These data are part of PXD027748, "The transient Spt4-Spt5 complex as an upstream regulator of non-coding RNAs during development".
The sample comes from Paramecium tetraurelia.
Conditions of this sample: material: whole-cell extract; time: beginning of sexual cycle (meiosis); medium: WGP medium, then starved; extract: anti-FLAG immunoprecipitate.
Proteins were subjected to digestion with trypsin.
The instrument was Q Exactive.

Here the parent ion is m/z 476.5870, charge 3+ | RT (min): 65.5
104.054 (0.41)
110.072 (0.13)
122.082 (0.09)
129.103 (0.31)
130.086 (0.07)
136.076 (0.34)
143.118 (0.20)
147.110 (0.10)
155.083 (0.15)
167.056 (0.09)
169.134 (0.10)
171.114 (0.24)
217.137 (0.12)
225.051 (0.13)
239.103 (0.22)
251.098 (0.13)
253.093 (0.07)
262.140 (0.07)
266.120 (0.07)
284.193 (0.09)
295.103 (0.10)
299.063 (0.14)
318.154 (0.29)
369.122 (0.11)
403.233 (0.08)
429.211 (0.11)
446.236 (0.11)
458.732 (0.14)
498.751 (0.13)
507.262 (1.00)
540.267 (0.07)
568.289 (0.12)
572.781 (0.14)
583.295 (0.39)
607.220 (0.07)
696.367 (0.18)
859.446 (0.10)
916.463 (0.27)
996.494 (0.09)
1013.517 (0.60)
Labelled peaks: y1 +K at 147.110 | y4 +QNG at 446.236 | y5 +H at 583.295 | y6 +I at 696.367 | y7 +Y at 859.446 | y8 +G at 916.463 | y8 2+ at 458.732 | y9 +P at 1013.517 | y9 2+ at 507.262 | y10 2+ +M at 572.781 | b2 +IG at 171.114 | b3 +I at 284.193 | y1-H2O at 129.103 | y1-NH3 at 130.086 | y4-NH3 at 429.211 | y9-NH3 at 996.494 | y9-NH3 2+ at 498.751 | a2 at 143.118 | internal-PG at 155.083 | internal-PGYIH at 568.289 | immonium M at 104.054 | immonium H at 110.072 | immonium Y at 136.076
Peptide: IGIMPGYIHQNGK (99%)
Modified residues: none
Elemental formula: C64H102N18O17S
Mass error: +0.0 ppm
Intensity explained: 74%
Bonds covered: 9 of 12
Observed mass: 1426.739 Da
Order taken from the database: I1-G2, Q10-G12